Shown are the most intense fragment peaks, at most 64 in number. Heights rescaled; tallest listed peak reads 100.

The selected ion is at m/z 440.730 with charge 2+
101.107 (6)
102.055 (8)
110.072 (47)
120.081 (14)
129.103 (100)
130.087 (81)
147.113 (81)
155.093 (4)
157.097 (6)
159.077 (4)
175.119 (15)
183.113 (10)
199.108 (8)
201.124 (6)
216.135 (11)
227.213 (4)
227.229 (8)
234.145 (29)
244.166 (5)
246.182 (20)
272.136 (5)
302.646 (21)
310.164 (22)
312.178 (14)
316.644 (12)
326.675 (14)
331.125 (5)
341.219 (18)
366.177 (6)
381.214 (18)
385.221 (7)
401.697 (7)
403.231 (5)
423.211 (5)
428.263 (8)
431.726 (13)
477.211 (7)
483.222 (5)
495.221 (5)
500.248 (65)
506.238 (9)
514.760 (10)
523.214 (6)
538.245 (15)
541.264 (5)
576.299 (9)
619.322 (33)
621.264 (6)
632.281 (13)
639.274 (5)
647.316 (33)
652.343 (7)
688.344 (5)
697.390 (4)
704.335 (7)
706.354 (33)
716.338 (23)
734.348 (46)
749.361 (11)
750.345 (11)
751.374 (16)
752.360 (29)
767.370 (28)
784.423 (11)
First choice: LDRDFSK
Confidence: 0.99
Modifications: none
Share of listed intensity explained: 63%
Backbone bonds with an ion: 6 of 6
From protein: Unconventional myosin-Ib (myo1b, A0A8M1RIU5)
Position in protein: 222-228
Stretches of unproven order: none
Fragment ions: K immonium at 101.107 | F immonium at 120.081 | y_1-H2O at 129.103 | y_1-NH3 at 130.087 | y_1 at 147.113 | a_2 at 201.124 | y_2-H2O at 216.135 | y_2 at 234.145 | int. DR at 272.136 | y_5++ at 326.675 | y_3 at 381.214 | b_3 at 385.221 | prec-H2O++ at 431.726 | b_4-NH3 at 483.222 | b_4 at 500.248 | int. RDFS at 506.238 | a_5 at 619.322 | b_5 at 647.316 | y_5 at 652.343 | a_6 at 706.354 | b_6-H2O at 716.338 | b_6 at 734.348 | y_6-H2O at 749.361 | y_6-NH3 at 750.345 | y_6 at 767.370

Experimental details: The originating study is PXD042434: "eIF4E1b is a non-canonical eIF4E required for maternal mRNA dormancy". Derived from Danio rerio. Digested with trypsin. Fragmentation = HCD.